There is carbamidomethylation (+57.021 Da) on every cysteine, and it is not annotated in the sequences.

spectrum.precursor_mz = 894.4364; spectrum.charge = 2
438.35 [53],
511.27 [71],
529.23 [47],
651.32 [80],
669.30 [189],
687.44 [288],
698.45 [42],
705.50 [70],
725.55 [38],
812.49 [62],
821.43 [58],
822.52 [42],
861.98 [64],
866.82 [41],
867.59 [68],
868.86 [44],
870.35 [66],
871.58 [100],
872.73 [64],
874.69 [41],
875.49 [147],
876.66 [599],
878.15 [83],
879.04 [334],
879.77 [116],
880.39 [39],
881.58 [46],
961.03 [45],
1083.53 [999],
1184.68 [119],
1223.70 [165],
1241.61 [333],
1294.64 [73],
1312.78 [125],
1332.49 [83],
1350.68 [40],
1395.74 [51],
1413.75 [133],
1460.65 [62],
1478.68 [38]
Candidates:
1) SSTVTAGTPSSSSSIQYK, near certain, 99%
Modifications: none; Formula: C74H122N20O31; Monoisotopic mass: 1786.8585 Da; Mass error: -0.1 ppm; Explained intensity: 57%; Bond coverage: 9 of 17; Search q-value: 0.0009; Source protein: Serine/threonine-protein kinase KIC1 (KIC1, P38692); Position in protein: 618-635; Organism: Saccharomyces cerevisiae; Neutral mass: 1786.858 Da
Fragment matches:
y3 438.35
b6-H2O 529.23
b8-H2O 687.44
y14-H2O^2 698.45
b8 705.50
y6 725.55
y7 812.49
b10-H2O 871.58
b10-H2O 13C 872.73
y8-H2O 881.58
y10 1083.53
y11 1184.68
y12-H2O 1223.70
y12 1241.61
y13-H2O 1294.64
y13 1312.78
b15 1350.68
y14-H2O 1395.74
y14 1413.75
b16-H2O 1460.65
b16 1478.68

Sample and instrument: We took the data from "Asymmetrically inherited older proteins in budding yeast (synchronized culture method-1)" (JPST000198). The sample material stems from Saccharomyces cerevisiae. Recorded for this sample: material: mother cells; treatment: alpha-factor synchronization; time: one cell cycle after G1 release; fraction: fraction 21. The peptides result from digestion with trypsin. Spectrometer: LTQ Orbitrap. Fragments were measured at unit resolution, so match them within 0.5 m/z.